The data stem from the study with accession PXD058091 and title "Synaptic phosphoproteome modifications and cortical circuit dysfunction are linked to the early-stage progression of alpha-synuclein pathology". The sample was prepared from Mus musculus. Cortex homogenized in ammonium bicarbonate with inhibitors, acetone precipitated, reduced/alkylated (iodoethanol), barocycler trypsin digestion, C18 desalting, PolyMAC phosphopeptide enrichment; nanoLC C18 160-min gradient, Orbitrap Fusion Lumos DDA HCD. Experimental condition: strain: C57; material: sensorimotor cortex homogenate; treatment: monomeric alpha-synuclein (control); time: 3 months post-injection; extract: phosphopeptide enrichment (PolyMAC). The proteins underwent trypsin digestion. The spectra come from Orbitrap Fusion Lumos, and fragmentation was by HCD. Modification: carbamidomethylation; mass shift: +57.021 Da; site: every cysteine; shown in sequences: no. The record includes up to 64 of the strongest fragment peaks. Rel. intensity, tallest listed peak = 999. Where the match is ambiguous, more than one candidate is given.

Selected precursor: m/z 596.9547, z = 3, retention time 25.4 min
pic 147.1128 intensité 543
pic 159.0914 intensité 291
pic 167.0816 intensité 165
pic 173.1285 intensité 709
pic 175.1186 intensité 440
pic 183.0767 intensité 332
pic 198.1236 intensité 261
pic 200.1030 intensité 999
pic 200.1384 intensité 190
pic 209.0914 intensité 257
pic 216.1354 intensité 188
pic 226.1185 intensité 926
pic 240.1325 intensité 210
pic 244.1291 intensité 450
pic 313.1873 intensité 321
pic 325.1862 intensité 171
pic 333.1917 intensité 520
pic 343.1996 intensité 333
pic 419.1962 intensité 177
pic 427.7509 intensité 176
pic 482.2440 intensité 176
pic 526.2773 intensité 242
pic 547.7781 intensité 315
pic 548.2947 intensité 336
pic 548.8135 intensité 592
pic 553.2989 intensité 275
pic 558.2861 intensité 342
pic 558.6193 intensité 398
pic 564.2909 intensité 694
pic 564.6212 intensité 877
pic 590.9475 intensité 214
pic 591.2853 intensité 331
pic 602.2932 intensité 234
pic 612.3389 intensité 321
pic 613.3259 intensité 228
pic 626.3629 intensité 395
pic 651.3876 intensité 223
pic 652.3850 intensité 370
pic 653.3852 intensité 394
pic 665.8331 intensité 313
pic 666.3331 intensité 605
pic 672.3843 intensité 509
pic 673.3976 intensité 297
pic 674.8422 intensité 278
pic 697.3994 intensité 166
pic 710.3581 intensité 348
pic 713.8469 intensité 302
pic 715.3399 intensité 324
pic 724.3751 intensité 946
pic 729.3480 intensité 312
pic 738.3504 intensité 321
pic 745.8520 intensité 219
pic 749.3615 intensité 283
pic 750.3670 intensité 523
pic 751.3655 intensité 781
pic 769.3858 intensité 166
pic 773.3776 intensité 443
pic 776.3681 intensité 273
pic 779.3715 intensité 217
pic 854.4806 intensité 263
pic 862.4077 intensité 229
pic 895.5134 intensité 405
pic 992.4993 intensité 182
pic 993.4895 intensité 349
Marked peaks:
mz,ion
147.1128,y1
159.0914,immonium W
216.1354,a2
226.1185,b2-H2O
244.1291,b2
325.1862,b3-H2O
333.1917,y2
343.1996,b3
419.1962,b7 2+
427.7509,y7-H3PO4 2+
526.2773,int PNKW
553.2989,y9-H3PO4 2+
564.2909,precursor-H3PO4 3+
564.6212,precursor-H3PO4 3+ M+1
590.9475,precursor-H2O 3+
591.2853,precursor-NH3 3+
602.2932,y9 2+
672.3843,y5
674.8422,y11-H3PO4 2+
724.3751,y12-H3PO4 2+
854.4806,y7-H3PO4
Proposed peptide: DKVQDNHLS(+79.97)PNKWK, probability 0.99
Molecular formula: C75H118N23O26P | Theoretical neutral mass: 1787.8356 Da | Precursor mass error: +3.7 ppm | Intensity explained: 36% | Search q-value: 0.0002 | Protein match: Potassium voltage-gated channel subfamily B member 1 (Kcnb1, Q03717) | Residues: 476-489 | Precursor neutral mass: 1787.842 Da